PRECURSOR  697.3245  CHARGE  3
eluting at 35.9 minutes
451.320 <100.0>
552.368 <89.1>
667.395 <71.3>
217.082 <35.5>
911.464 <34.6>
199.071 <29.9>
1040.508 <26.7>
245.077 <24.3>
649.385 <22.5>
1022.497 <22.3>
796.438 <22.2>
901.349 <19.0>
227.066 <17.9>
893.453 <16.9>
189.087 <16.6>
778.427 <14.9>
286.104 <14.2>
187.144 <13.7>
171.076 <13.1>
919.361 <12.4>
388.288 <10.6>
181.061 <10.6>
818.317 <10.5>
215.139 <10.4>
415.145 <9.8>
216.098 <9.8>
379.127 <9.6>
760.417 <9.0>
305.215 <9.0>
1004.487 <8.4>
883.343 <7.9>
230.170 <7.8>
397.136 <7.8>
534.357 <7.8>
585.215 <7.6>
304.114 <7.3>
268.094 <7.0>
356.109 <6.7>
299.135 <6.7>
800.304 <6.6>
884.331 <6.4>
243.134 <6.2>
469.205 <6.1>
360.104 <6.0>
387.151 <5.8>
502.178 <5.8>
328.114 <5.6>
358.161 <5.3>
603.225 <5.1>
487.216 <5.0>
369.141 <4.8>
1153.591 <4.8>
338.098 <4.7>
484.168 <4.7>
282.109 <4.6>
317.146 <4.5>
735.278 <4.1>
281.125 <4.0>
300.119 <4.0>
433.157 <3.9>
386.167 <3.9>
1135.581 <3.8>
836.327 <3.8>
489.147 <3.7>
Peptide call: ESSESTNTTIEDEDTK(tmtpro)
Estimated probability: 99%
Runners-up: n/a
Mods: a TMTpro tag on K16 | Elemental formula: C77[13C]7H137N19[15N]2O40 | Intensity explained: 79% | From protein: Calcium/calmodulin-dependent protein kinase type II subunit alpha (Camk2a, P11275) | Residues: 329-344 | Neutral mass: 2088.952 Da | Order not shown by the fragments: E1-S2, S5-N7
Peak annotations:
y(1)	451.32
y(2)	552.37
y(3)	667.40
y(4)	796.44
y(5)	911.46
y(6)	1040.51
y(7)	1153.59
b(2)	217.08
b(3)	304.11
b(4)	433.16
b(7)	735.28
b(8)	836.33
y(2)-H2O	534.36
y(3)-H2O	649.39
y(4)-H2O	778.43
y(5)-H2O	893.45
y(6)-H2O	1022.50
y(7)-H2O	1135.58
b(2)-H2O	199.07
b(3)-H2O	286.10
b(4)-H2O	415.15
b(5)-H2O	502.18
b(6)-H2O	603.23
b(8)-H2O	818.32
b(9)-H2O	919.36
a(2)	189.09
internal TI-CO	187.14
internal TI	215.14
internal TN	216.10
internal ED-H2O	227.07
internal IE	243.13
internal ED	245.08
internal TNT-H2O	299.14
internal TNT	317.15
internal IED	358.16
internal DED	360.10
internal EDED	489.15
cleaved tag	305.22

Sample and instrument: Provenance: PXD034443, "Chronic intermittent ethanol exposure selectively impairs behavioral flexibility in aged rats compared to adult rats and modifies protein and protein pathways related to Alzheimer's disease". Origin (species): Rattus norvegicus. Recorded for this sample: material: hippocampus; time: young adult (8 weeks old at start); tmt mix: ethanol gavage and water gavage rats; fraction: 10. The protein sample was treated with trypsin for digestion. MS used: Q Exactive HF.